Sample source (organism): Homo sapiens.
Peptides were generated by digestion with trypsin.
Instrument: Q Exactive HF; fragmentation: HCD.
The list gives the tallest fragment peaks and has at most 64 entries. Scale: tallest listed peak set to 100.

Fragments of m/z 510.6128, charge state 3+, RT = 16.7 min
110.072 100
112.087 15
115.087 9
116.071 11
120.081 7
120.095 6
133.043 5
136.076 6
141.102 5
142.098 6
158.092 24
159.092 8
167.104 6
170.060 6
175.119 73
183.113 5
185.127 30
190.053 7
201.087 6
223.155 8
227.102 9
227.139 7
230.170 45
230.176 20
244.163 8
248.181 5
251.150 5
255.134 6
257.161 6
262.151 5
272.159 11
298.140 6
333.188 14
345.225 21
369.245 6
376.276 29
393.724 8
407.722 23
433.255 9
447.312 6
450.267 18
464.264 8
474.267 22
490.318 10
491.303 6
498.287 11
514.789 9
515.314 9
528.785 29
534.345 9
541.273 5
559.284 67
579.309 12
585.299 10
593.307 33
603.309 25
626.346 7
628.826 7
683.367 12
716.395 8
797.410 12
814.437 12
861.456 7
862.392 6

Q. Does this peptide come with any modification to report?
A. The answer is yes: a TMT 6/10/11-plex tag on the N-terminus.

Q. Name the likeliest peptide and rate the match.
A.
1) [TMT6plex]-REQGNIEEAVR (0.99)

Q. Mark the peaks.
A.
ion	m/z
y1	175.119
y3	345.225
y4	474.267
y5	603.309
y6	716.395
b2	515.314
b5	814.437
b5++	407.722
b6++	464.264
b7++	528.785
b8++	593.307
b9++	628.826
y1-NH3	158.092
y2-NH3	257.161
y5-H2O	585.299
b2-NH3	498.287
b3-NH3	626.346
b4-NH3	683.367
b5-NH3	797.410
Imm-R-NH3	112.087
cleaved tag	230.170

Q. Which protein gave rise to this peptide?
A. UDP-N-acetylglucosamine--peptide N-acetylglucosaminyltransferase 110 kDa subunit (OGT, O15294), residues 338 to 348.

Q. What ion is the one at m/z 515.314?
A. The peak at m/z 515.314 is b2: the first 2 residues (RE), charge 1+.